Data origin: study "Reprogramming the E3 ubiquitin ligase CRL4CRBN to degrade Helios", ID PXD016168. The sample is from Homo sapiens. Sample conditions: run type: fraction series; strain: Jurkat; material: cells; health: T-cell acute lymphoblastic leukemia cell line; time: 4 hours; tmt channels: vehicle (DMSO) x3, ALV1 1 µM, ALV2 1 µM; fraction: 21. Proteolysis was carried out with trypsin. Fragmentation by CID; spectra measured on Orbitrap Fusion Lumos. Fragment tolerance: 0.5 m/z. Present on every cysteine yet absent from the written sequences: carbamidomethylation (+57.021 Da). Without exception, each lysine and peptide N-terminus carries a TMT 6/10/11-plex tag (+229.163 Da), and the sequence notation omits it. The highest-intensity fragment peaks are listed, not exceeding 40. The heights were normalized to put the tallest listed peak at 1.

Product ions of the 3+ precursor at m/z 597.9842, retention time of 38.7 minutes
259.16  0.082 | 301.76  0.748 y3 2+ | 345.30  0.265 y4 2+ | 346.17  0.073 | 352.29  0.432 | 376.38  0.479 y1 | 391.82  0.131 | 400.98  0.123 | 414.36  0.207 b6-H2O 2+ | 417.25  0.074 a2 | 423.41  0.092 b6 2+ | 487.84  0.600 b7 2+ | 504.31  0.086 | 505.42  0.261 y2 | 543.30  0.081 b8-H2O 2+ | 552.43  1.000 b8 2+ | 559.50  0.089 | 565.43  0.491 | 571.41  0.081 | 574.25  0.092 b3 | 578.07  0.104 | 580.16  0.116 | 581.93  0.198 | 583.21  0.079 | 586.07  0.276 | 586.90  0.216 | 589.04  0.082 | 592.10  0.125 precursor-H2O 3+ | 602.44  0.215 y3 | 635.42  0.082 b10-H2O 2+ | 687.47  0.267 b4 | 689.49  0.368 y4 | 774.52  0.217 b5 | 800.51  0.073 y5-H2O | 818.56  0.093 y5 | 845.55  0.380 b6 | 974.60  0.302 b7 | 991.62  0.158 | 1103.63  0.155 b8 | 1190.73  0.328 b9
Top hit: QSELSAEESPEK, high
Error: +0.2 ppm
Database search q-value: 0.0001
Taxon: Homo sapiens
Order not shown by the fragments: Q1-E3